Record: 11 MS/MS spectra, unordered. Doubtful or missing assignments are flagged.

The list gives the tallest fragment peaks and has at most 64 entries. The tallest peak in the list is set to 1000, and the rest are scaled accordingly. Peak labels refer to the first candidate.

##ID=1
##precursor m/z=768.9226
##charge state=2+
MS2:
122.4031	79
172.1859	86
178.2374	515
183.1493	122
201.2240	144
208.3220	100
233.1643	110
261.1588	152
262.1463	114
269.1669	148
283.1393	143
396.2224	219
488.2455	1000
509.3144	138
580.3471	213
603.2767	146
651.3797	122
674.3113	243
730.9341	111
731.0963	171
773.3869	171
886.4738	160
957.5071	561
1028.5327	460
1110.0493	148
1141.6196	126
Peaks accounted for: 262.15 y2; 283.14 b3; 396.22 b4; 488.25 y4; 509.31 b5; 580.35 b6; 603.28 y5; 651.38 b7; 674.31 y6; 773.39 y7; 886.47 y8; 957.51 y9; 1028.53 y10; 1141.62 y11
Rank 1: [+43.0058]-AAPLLAALVADPESR
Certainty: fairly confident

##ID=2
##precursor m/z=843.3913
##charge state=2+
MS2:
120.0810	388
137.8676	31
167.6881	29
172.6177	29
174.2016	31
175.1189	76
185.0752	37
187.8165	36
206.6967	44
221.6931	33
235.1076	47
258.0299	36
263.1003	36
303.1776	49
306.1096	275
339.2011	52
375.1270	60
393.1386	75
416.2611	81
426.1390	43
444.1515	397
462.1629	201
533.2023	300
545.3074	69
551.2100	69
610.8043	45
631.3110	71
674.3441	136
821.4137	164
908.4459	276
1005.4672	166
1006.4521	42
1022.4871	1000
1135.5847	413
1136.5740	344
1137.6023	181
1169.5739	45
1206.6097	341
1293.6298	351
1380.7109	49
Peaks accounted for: 120.08 immonium F; 175.12 y1; 235.11 int. FS; 303.18 y2; 306.11 b2; 375.13 b3-H2O; 393.14 b3; 416.26 y3; 462.16 b4-H2O; 533.20 b5-H2O; 545.31 y4; 551.21 b5; 674.34 y5; 821.41 y6; 908.45 y7; 1005.47 y8-NH3; 1022.49 y8; 1135.58 y9; 1206.61 y10; 1293.63 y11
Rank 1: [+43.0058]-DFSSALNSFEELQR
Certainty: fairly confident

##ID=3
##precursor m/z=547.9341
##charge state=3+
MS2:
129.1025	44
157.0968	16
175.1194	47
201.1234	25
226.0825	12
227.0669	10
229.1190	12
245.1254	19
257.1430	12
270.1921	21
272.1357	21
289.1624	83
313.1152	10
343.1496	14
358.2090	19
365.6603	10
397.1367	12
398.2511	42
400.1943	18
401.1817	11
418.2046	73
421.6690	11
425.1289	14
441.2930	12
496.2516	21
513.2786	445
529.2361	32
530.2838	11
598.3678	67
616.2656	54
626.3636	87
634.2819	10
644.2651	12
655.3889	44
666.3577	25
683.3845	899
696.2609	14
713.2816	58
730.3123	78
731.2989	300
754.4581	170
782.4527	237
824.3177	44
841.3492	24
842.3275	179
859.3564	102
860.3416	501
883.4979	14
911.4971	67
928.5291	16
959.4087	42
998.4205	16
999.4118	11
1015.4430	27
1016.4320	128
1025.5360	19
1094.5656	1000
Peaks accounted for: nothing assigned
Rank 1: no confident match

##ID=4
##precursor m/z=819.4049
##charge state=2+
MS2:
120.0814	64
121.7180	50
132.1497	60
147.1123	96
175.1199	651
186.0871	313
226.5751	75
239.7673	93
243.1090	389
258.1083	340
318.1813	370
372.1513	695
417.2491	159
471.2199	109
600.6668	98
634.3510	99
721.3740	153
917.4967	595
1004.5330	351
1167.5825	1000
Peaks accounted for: 147.11 y1; 186.09 b2; 243.11 b3; 258.11 int. AGE; 372.15 b4; 471.22 b5; 721.37 y7; 917.50 y9; 1004.53 y10; 1167.58 y11
Rank 1: [+43.0058]-AAGEVYSPVSGTITDK
Certainty: fairly confident

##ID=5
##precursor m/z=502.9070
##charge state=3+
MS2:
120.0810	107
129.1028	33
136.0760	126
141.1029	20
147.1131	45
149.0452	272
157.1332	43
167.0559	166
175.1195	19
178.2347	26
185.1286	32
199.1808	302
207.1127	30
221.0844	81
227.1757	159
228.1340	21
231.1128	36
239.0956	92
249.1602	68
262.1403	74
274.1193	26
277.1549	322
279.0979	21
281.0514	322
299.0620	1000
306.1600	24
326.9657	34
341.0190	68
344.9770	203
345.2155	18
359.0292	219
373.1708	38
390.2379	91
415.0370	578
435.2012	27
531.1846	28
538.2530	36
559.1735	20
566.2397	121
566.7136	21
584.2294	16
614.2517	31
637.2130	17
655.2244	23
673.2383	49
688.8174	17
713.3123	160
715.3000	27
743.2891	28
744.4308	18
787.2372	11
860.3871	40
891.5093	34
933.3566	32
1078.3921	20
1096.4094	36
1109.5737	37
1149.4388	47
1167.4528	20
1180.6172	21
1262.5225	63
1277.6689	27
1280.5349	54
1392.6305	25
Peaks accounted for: 120.08 immonium F; 129.10 y1-H2O; 136.08 immonium Y; 147.11 y1; 199.18 a2; 227.18 b2; 262.14 y2; 373.17 y3-H2O; 538.25 y4; 584.23 y10++; 673.24 y5-H2O; 933.36 y8; 1078.39 y9-H2O; 1096.41 y9; 1149.44 y10-H2O; 1167.45 y10; 1262.52 y11-H2O; 1280.53 y11
Rank 1: LLLAYGGQEFEDK, carrying an aluminium ion in place of three protons (+23.958 Da) at an undetermined site
Certainty: leaning

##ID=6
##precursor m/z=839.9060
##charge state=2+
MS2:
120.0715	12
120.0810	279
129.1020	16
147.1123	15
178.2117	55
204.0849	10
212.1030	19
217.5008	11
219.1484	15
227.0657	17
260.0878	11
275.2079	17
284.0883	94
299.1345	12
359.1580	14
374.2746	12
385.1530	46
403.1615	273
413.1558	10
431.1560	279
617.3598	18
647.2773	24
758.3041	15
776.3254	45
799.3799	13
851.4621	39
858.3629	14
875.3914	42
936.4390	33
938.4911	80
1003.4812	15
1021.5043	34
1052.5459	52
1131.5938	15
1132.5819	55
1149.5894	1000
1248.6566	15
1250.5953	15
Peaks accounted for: 120.08 immonium F; 129.10 y1-H2O; 147.11 y1; 212.10 int. PN; 227.07 b2; 275.21 y2; 284.09 b3; 299.13 int. PNS; 374.27 y3; 403.16 a4; 431.16 b4; 617.36 y5; 647.28 int. PNSSFN; 851.46 y7; 938.49 y8; 1052.55 y9; 1149.59 y10; 1248.66 y11
Rank 1: EN[-17.0265]GFVPNSSFNEVKK
Certainty: leaning

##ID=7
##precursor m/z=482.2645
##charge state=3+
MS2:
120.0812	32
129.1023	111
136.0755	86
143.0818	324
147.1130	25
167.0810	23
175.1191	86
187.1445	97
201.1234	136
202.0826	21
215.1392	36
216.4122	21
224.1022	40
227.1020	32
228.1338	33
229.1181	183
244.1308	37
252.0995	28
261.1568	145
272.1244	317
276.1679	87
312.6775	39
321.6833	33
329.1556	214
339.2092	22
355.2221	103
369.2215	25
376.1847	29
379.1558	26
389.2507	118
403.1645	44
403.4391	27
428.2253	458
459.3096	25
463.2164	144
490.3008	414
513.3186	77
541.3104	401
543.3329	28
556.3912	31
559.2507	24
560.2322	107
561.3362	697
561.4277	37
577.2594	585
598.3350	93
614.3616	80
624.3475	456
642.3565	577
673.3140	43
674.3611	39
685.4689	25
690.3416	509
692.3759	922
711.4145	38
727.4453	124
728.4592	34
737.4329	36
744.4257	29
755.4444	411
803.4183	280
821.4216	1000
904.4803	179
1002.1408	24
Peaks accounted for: 129.10 y1-H2O; 147.11 y1; 187.14 int. LT-CO; 202.08 int. NS; 215.14 int. LT; 228.13 int. LN; 244.13 y2-NH3; 261.16 y2; 272.12 int. GDV; 312.68 b6-H2O++; 321.68 b6++; 329.16 b3; 369.22 b7-H2O++; 376.18 y3; 428.23 b4; 463.22 y4; 513.32 a5; 541.31 b5; 559.25 y5-H2O; 560.23 y5-NH3; 577.26 y5; 614.36 a6; 624.35 b6-H2O; 642.36 b6; 673.31 y6-NH3; 690.34 y6; 727.45 a7; 737.43 b7-H2O; 755.44 b7; 803.42 y7; 904.48 y8
Rank 1: RGDVLTLLNSN[+0.9840]NK
Certainty: fairly confident

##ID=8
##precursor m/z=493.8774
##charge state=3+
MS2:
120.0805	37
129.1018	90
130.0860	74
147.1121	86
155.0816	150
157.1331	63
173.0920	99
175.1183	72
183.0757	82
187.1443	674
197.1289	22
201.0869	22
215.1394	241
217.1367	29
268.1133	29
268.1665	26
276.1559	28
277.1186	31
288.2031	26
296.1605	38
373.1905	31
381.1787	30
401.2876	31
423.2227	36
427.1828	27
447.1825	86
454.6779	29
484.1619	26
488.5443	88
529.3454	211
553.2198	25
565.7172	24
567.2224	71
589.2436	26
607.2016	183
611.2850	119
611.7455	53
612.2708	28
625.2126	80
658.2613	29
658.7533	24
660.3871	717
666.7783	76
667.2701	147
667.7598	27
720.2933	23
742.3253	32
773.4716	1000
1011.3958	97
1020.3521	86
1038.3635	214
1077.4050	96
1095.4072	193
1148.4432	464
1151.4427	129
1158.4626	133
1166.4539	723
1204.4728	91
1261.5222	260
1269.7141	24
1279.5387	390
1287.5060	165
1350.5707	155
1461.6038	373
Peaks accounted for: 120.08 immonium F; 129.10 y1-H2O; 130.09 y1-NH3; 147.11 y1; 173.09 a2; 183.08 b2-H2O; 201.09 b2; 276.16 y2; 277.12 int. FE; 296.16 b3-H2O; 423.22 y3; 427.18 y11+++; 607.20 b6-H2O; 611.29 y5; 625.21 b6; 666.78 y12-H2O++; 667.27 y12-NH3++; 720.29 b7-H2O; 742.33 y6; 1077.41 y9-H2O; 1095.41 y9; 1148.44 y10-H2O; 1166.45 y10; 1204.47 b11; 1261.52 y11-H2O; 1279.54 y11; 1350.57 y12
Rank 1: EALASDLMGMFEK, carrying a calcium ion in place of two protons (+37.947 Da) at an undetermined site
Certainty: fairly confident

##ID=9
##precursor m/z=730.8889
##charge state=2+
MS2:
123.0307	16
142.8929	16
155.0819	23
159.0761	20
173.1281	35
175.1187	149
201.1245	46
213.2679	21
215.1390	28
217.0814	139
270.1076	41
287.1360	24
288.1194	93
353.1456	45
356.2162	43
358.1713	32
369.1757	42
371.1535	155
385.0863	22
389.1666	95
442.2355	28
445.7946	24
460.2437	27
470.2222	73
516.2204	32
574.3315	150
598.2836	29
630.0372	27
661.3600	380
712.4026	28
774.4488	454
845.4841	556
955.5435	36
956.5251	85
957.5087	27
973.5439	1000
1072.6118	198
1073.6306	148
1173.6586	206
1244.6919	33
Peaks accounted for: 159.08 int. GT; 173.13 int. TV-CO; 175.12 y1; 201.12 int. TV; 217.08 b2; 270.11 b3-H2O; 287.14 int. GTGA; 288.12 b3; 371.15 b4-H2O; 389.17 b4; 470.22 b5-H2O; 574.33 y6; 598.28 b6-H2O; 661.36 y7; 774.45 y8; 845.48 y9; 956.53 y10-NH3; 973.54 y10; 1072.61 y11; 1173.66 y12; 1244.69 y13
Rank 1: TN[+0.9840]ATVQALSGTGALR
Certainty: confident

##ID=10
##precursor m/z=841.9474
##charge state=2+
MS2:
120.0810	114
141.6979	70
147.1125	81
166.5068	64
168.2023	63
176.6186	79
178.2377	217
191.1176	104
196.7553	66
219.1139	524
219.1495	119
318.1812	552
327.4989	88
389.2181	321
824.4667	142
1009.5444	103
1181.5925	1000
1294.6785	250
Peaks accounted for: 120.08 immonium F; 147.11 y1; 191.12 a2; 219.11 b2; 318.18 b3; 389.22 b4; 1009.54 y10; 1181.59 y12; 1294.68 y13
Rank 1: AFVAIGDNN[+0.9840]GHIGLGVK
Certainty: leaning
Other contenders: AFVAIGDN[+0.9840]NGHIGLGVK, doubtful

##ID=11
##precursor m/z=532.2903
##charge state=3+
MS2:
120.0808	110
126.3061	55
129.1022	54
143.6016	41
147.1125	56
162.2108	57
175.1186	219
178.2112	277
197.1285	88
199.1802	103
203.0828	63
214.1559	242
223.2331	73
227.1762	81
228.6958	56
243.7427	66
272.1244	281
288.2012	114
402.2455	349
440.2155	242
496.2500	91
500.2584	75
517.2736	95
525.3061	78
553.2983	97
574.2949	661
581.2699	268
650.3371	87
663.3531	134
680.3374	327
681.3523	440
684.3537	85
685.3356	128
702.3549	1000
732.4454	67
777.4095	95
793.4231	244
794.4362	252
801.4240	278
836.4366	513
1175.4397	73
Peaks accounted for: 175.12 y1; 197.13 int. PV; 214.16 a2; 288.20 y2; 402.25 y3; 440.22 int. PVEN; 517.27 y4; 553.30 int. PVENI; 574.29 y5; 663.35 b6-H2O; 681.35 b6; 685.34 y6-NH3; 702.35 y6; 777.41 b7-NH3; 794.44 b7; 801.42 y7
Rank 1: QLPVENIVQGN[+0.9840]NLR
Certainty: confident

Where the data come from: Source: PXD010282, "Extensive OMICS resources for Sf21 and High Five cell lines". Species listed for the study: Spodoptera frugiperda and Trichoplusia ni. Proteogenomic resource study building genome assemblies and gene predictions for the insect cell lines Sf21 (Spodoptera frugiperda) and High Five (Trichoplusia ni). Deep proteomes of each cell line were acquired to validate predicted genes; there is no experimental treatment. enzyme=trypsin. The peak lists were processed by MaxQuant, which moves fragments of known charge to their 1+ m/z.